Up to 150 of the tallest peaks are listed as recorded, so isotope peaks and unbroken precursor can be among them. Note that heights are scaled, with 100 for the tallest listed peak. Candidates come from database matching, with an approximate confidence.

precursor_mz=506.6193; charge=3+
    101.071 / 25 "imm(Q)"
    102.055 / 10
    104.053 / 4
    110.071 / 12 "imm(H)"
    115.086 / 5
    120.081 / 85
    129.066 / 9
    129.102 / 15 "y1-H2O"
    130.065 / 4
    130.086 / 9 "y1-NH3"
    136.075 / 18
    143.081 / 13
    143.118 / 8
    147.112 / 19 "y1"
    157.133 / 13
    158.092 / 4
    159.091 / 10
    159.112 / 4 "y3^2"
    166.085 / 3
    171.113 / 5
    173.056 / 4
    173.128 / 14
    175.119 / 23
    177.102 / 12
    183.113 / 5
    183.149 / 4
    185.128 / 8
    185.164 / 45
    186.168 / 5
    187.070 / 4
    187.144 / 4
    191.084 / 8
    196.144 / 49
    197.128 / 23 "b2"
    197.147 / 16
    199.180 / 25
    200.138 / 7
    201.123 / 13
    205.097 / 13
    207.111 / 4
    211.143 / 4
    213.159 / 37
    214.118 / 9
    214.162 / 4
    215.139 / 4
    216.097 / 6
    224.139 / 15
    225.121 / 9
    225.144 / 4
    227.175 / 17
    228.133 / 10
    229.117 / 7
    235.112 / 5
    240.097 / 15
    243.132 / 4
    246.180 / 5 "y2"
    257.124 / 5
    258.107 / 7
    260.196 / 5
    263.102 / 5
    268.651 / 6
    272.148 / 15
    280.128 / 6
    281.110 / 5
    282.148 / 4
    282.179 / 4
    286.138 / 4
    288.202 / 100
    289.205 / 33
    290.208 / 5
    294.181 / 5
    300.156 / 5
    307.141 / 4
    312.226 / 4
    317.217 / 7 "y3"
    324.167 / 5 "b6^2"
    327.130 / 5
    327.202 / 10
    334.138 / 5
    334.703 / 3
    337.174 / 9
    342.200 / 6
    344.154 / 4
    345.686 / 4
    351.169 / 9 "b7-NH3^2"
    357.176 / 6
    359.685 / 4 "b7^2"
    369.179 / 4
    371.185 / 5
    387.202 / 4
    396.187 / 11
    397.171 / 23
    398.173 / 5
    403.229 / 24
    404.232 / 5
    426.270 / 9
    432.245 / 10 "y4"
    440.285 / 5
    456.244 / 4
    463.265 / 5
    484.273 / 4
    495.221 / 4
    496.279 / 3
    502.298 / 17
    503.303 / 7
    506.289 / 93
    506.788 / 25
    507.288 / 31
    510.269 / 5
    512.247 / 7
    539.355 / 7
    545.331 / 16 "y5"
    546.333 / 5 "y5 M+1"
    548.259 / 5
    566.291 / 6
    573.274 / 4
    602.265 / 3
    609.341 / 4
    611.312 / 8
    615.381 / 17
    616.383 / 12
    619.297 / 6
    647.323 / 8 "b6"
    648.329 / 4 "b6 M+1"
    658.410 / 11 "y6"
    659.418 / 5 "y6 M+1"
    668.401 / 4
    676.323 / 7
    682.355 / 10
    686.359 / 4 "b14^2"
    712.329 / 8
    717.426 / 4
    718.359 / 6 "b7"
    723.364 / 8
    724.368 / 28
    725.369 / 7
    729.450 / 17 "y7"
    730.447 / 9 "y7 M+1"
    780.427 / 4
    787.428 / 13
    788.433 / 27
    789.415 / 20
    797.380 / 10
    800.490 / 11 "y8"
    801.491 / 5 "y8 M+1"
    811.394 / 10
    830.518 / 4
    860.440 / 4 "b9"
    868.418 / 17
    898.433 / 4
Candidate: VPHANQAAALIDAVK
Conf.: 90%
PTMs: none
Chemical formula: C67H112N20O20
Calculated mass: 1516.8362 Da
Share of listed intensity explained: 15%
Bonds covered: 10 of 14

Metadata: Organism of origin: Arabidopsis thaliana. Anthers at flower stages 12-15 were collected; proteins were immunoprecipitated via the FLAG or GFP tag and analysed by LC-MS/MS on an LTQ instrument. Experimental condition: material: anthers; time: flower stage 12-15; genotype: wild type; extract: anti-FLAG immunoprecipitation. The enzyme used for digestion was trypsin. Recorded with HCD fragmentation (instrument: LTQ).